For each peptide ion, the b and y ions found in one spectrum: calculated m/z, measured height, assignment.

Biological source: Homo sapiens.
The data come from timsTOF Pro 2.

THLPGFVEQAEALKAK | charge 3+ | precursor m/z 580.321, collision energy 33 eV
- 239.114 (0.46) b2;
- 346.245 (0.45) y3;
- 352.198 (0.22) b3;
- 365.727 (0.56) y7++;
- 376.708 (0.18) b7++;
- 441.229 (0.36) b8++;
- 459.329 (0.28) y4;
- 494.277 (0.34) y9++;
- 506.272 (0.70) b5;
- 530.366 (0.09) y5;
- 617.346 (0.54) y11++;
- 653.341 (0.60) b6;
- 659.409 (1.00) y6;
- 694.383 (0.67) y13++;
- 730.446 (0.56) y7;
- 750.925 (0.26) y14++;
- 752.409 (0.25) b7;
- 858.504 (0.53) y8;
- 881.452 (0.24) b8;
- 987.547 (0.28) y9;
- 1009.510 (0.18) b9;
- 1080.547 (0.28) b10;
- 1209.590 (0.29) b11;
- 1233.684 (0.24) y11;
- 1290.705 (0.11) y12

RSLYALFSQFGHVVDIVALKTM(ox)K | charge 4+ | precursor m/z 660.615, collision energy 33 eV
- 520.288 (0.39) b4;
- 523.291 (0.51) y4;
- 591.325 (0.99) b5;
- 704.409 (0.78) b6;
- 707.412 (0.19) y6;
- 753.896 (0.54) b13++;
- 787.442 (0.55) y14++;
- 806.480 (0.37) y7;
- 851.471 (0.42) y15++;
- 851.477 (0.38) b7;
- 860.944 (1.00) b15++;
- 894.987 (0.30) y16++;
- 917.486 (0.43) b16++;
- 938.509 (0.27) b8;
- 968.522 (0.49) y17++;
- 1002.539 (0.66) b18++;
- 1025.064 (0.53) y18++;
- 1034.591 (0.32) y9;
- 1066.568 (0.38) b9;
- 1133.660 (0.49) y10;
- 1369.787 (0.27) y12

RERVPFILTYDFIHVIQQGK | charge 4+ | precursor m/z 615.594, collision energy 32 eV
- 332.193 (0.61) y3;
- 405.235 (1.00) y7++;
- 449.767 (0.83) b7++;
- 461.777 (0.66) y8++;
- 535.311 (0.90) y9++;
- 573.336 (0.41) y5;
- 638.373 (0.66) b5;
- 672.404 (1.00) y6;
- 695.878 (0.93) b11++;
- 769.412 (0.77) b12++;
- 809.463 (0.49) y7;
- 825.954 (0.81) b13++;
- 837.964 (0.58) y14++;
- 922.547 (0.37) y8;
- 944.017 (0.63) b15++;
- 1448.753 (0.18) y12

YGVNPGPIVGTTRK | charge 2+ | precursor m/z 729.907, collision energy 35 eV
- 320.160 (0.17) b3;
- 404.262 (0.37) y3;
- 434.203 (0.79) b4;
- 505.309 (0.29) y4;
- 531.256 (0.15) b5;
- 562.331 (0.31) y5;
- 588.278 (0.29) b6;
- 661.399 (0.18) y6;
- 798.414 (0.35) b8;
- 871.536 (0.41) y8;
- 897.483 (0.43) b9;
- 928.557 (0.45) y9;
- 1025.610 (1.00) y10;
- 1139.653 (0.20) y11

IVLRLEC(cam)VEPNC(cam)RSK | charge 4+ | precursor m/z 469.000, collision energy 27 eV
- 213.160 (0.12) b2;
- 326.244 (0.12) b3;
- 381.190 (0.25) y6++;
- 390.246 (0.16) y3;
- 442.755 (0.25) b7++;
- 445.711 (0.17) y7++;
- 482.345 (0.03) b4;
- 492.289 (0.10) b8++;
- 550.277 (0.09) y4;
- 556.810 (0.09) b9++;
- 575.261 (0.06) y9++;
- 605.337 (0.09) b10++;
- 664.320 (0.23) y5;
- 724.472 (0.07) b6;
- 761.372 (1.00) y6;
- 774.375 (0.05) y12++;
- 830.917 (0.12) y13++;
- 890.415 (0.14) y7;
- 989.483 (0.11) y8;
- 1149.514 (0.10) y9